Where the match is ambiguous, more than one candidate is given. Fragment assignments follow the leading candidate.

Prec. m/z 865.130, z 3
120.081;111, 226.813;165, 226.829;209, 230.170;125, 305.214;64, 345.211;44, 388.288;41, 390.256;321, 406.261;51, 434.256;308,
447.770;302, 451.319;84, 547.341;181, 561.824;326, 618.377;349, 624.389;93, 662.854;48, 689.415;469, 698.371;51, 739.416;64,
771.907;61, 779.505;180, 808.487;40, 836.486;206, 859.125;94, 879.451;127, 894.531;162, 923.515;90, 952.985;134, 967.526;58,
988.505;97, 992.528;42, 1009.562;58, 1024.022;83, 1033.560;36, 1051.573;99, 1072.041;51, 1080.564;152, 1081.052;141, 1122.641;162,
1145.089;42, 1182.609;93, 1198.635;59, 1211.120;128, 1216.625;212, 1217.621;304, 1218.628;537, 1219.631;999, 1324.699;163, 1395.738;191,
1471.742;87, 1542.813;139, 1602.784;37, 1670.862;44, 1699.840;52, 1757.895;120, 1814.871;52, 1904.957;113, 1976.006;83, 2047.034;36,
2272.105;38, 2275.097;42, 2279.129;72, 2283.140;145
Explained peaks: [(120.08, "imm. F"), (305.21, "cleaved tag"), (390.26, "y4(2+)"), (406.26, "a1"), (434.26, "b1"), (447.77, "y5(2+)"), (451.32, "y1"), (547.34, "b2"), (561.82, "y7(2+)"), (618.38, "b3"), (662.85, "y9(2+)"), (689.42, "b4"), (698.37, "y10(2+)"), (771.91, "y11(2+)"), (779.51, "y4"), (808.49, "a5"), (836.49, "b5"), (859.13, "parent-H2O(3+)"), (879.45, "y13(2+)"), (894.53, "y5"), (923.52, "b6"), (952.99, "y14(2+)"), (988.51, "y15(2+)"), (992.53, "y6-NH3"), (1009.56, "y6"), (1024.02, "y16(2+)"), (1033.56, "b7-H2O"), (1051.57, "b7"), (1072.04, "b17(2+)"), (1080.56, "y17(2+)"), (1122.64, "y7"), (1198.64, "b8"), (1324.70, "y9"), (1395.74, "y10"), (1471.74, "b11"), (1542.81, "y11"), (1670.86, "y12"), (1699.84, "b13"), (1757.90, "y13"), (1814.87, "b14"), (1904.96, "y14"), (1976.01, "y15"), (2047.03, "y16")]
Possible sequences:
1) (tmtpro)-ELAAFSQFASDLDDATRK(tmtpro), 99%
PTMs: a TMTpro tag on the N-terminus and a TMTpro tag on K18; Theoretical neutral mass: 2592.3681 Da; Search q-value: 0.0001; Neutral mass: 2592.368 Da

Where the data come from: Proteins were cut into peptides with trypsin. The experiment used Orbitrap Fusion Lumos as its mass spectrometer.